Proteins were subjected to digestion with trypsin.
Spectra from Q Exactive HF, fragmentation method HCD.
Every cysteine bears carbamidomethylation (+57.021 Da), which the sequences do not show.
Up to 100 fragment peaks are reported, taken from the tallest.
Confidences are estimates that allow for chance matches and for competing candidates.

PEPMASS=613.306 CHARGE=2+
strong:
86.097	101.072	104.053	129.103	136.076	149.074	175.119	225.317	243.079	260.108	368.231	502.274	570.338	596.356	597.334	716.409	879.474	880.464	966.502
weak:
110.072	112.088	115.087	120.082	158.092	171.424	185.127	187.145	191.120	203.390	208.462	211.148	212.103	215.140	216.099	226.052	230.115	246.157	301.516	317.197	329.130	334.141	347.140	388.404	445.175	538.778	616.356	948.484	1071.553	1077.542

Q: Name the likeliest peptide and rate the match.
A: MQSYTIGQAAR
Estimated confidence: confident, 99%
Other contenders: none found

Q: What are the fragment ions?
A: immonium L/I = 86.097, immonium Q = 101.072, immonium M = 104.053, immonium R-NH3 = 112.088, immonium Y = 136.076, y1-NH3 = 158.092, y1 = 175.119, internal TI-CO = 187.145, internal TI = 215.140, internal QS = 216.099, b2-NH3 = 243.079, y2 = 246.157, b2 = 260.108, y3 = 317.197, b3-H2O = 329.130, b3 = 347.140, y5 = 502.274, y10-H2O^2 = 538.778, y7 = 716.409, y8 = 879.474, y9-H2O = 948.484, y9 = 966.502, y10-NH3 = 1077.542

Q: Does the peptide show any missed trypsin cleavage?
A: The peptide contains none.

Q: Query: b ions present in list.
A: b2 and b3.